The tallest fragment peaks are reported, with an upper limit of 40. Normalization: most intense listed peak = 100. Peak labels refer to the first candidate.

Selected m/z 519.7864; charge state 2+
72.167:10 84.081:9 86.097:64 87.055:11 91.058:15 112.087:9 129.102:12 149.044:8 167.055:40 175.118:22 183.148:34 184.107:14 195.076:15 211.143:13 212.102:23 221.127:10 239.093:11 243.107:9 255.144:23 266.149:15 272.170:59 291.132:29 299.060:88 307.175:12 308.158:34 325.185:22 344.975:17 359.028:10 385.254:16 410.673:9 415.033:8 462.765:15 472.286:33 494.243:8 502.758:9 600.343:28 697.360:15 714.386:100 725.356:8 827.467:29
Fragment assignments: 86.097 = Imm-L/I | 87.055 = a1 | 112.087 = Imm-R-17 | 175.118 = y1 | 183.148 = int. PL-28 | 184.107 = a2 | 195.076 = b2-17 | 211.143 = int. PL | 212.102 = b2 | 243.107 = int. NQ | 255.144 = y2-17 | 272.170 = y2 | 307.175 = b3-18 | 308.158 = b3-17 | 325.185 = b3 | 385.254 = y3 | 462.765 = y8^2 | 472.286 = y4 | 600.343 = y5 | 697.360 = y6-17 | 714.386 = y6 | 827.467 = y7
ID: NPLNQSLPR (prob. 0.99)
Formula: C44H75N15O14
Calculated mass: 1037.5618 Da
Explained intensity: 66%
Bonds covered: 8 of 8
Species: Nitrospira moscoviensis
Observed mass: 1037.558 Da
Stretches of unproven order: none

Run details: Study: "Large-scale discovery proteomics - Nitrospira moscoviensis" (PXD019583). Sample species: Nitrospira moscoviensis. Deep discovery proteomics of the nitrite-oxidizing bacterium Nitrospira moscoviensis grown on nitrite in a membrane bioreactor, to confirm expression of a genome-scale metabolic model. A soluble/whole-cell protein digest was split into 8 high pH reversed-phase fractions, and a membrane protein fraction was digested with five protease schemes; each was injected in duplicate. Sample conditions: run type: fraction series; strain: M-1; genome: NZ_CP011801.1; material: cells; medium: NOB mineral salts medium with nitrite; setting: membrane bioreactor, steady state; extract: soluble protein fraction, high pH reversed-phase fractionated; fraction: high pH fraction 4. The protein sample was treated with trypsin for digestion. Recorded on Q Exactive.